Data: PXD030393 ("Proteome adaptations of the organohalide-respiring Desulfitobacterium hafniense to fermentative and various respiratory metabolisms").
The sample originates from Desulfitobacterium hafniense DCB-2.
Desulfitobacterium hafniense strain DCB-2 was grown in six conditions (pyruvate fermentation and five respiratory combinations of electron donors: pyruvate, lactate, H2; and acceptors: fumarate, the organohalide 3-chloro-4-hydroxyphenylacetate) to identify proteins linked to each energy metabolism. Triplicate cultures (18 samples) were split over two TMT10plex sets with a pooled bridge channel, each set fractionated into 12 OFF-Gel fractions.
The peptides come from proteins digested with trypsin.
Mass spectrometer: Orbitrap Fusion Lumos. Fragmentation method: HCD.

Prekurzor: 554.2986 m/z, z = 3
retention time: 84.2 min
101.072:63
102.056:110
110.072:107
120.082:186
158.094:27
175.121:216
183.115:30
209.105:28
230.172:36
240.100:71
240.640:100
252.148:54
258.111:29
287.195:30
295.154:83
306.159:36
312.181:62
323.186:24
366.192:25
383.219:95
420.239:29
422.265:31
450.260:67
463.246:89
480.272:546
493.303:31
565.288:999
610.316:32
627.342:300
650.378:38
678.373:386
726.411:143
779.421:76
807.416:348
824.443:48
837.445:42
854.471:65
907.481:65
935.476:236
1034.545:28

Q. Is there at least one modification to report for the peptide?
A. Yes, modified as follows: a TMT 6/10/11-plex tag on the N-terminus.

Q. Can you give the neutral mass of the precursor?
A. 1659.874 Da. Working: subtract the proton mass 1.00728 from the m/z, then multiply by 3.

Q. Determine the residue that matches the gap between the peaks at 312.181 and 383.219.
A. Difference 71.038, in line with alanine (A) (residue mass 71.037).

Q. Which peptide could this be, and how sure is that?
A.
1) (tmt)-GYDIEQVFPAHR: secure

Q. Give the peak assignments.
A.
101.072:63 imm(Q)
102.056:110 imm(E)
110.072:107 imm(H)
120.082:186 imm(F)
158.094:27 y1-NH3
175.121:216 y1
183.115:30 none
209.105:28 internal AH
230.172:36 tag ion
240.100:71 internal EQ-H2O
240.640:100 y4^2
252.148:54 none
258.111:29 internal EQ
287.195:30 b1
295.154:83 y2-NH3
306.159:36 internal PAH
312.181:62 y2
323.186:24 none
366.192:25 y3-NH3
383.219:95 y3
420.239:29 none
422.265:31 a2
450.260:67 b2
463.246:89 y4-NH3
480.272:546 y4
493.303:31 none
565.288:999 b3
610.316:32 y5-NH3
627.342:300 y5
650.378:38 a4
678.373:386 b4
726.411:143 y6
779.421:76 a5
807.416:348 b5
824.443:48 none
837.445:42 y7-NH3
854.471:65 y7
907.481:65 a6
935.476:236 b6
1034.545:28 b7

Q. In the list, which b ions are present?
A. b1, b2, b3, b4, b5, b6 and b7.

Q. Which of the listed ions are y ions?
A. y1, y2, y3, y4, y5, y6 and y7.

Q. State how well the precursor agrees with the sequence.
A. The m/z calculates to 554.2930, so the error is +10.1 ppm.